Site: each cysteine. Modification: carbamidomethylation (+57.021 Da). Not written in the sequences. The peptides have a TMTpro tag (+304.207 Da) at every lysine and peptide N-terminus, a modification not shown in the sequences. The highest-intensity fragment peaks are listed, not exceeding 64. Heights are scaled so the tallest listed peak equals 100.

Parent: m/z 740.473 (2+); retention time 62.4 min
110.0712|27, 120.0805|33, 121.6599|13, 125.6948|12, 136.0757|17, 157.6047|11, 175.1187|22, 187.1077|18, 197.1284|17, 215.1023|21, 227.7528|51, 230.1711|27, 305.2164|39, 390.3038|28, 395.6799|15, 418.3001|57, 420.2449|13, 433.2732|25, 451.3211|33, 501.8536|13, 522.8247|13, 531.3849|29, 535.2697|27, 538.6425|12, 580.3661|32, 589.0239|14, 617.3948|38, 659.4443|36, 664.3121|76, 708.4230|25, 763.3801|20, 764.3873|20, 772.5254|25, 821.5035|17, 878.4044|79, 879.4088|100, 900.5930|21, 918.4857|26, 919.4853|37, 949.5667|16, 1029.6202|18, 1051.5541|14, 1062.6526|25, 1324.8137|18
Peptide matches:
1. ILQLQEK: 99%
PTMs: only the fixed ones; Explained intensity: 34%; Source protein: Transcription termination factor 2 (TTF2, Q9UNY4); Location: 1126-1132; Taxon: Homo sapiens; Precursor neutral mass: 1478.931 Da
Annotated peaks: 305.22 = intact tag; 390.30 = a1+; 418.30 = b1+; 451.32 = y1+; 522.82 = y6-H2O++; 531.38 = b2+; 580.37 = y2+; 659.44 = b3+; 708.42 = y3+; 772.53 = b4+; 821.50 = y4+; 900.59 = b5+; 949.57 = y5+; 1029.62 = b6+; 1062.65 = y6+

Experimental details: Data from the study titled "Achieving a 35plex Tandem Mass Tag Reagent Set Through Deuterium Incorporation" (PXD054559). The biological source of the sample is Homo sapiens. Sample conditions: material: cells. The protein sample was treated with trypsin for digestion. The fragments were produced by HCD.